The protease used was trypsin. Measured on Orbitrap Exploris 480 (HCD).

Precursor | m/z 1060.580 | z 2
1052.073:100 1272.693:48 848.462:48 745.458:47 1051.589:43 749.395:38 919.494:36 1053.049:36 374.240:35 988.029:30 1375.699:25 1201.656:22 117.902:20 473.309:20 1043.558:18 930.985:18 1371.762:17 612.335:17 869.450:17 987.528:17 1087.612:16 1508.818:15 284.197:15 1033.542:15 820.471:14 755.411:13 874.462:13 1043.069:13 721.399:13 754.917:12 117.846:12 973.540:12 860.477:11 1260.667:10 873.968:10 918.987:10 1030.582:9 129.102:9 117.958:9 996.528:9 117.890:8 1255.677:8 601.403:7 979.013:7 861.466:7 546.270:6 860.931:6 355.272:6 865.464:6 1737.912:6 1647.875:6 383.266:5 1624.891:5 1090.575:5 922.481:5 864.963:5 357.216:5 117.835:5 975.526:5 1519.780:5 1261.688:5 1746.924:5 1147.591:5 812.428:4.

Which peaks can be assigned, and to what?
y1-18: 129.102
b3: 284.197
a4: 355.272
y3-17: 357.216
y3: 374.240
b4: 383.266
y4: 473.309
y5: 601.403
b6: 612.335
a7: 721.399
y7: 745.458
b7: 749.395
y15^2: 754.917
y16^2: 812.428
a8: 820.471
b8: 848.462
y8: 860.477
y17-17^2: 860.931
b18-18^2: 864.963
b18-18^2 M+1: 865.464
y17^2: 869.450
b18^2: 873.968
b18^2 M+1: 874.462
y18^2: 918.987
b9: 919.494
b19-17^2: 922.481
b19^2: 930.985
y19^2: 975.526
b20-17^2: 979.013
b20^2: 987.528
b20^2 M+1: 988.029
y10: 1030.582
b10: 1033.542
precursor-17^2: 1052.073
y11: 1087.612
b11: 1090.575
b12: 1147.591
y12: 1201.656
y13-17: 1255.677
b13: 1260.667
y13: 1272.693
y14: 1371.762
b14: 1375.699
y15: 1508.818
y17: 1737.912
b18: 1746.924

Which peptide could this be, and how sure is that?
- LGLVNDHVANGGLDGSKVNLK [confident, 99%]

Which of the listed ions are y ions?
y3, y4, y5, y7, y8, y10, y11, y12, y13, y14, y15, y16, y17, y18 and y19.

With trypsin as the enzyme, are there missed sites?
After K17; 1 in total.

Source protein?
4Fe-4S ferredoxin iron-sulfur binding domain-containing protein (Celly_1857, F0RCI3, Cellulophaga lytica), residues 620 to 640.

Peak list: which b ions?
b3, b4, b6, b7, b8, b9, b10, b11, b12, b13, b14, b18, b19 and b20.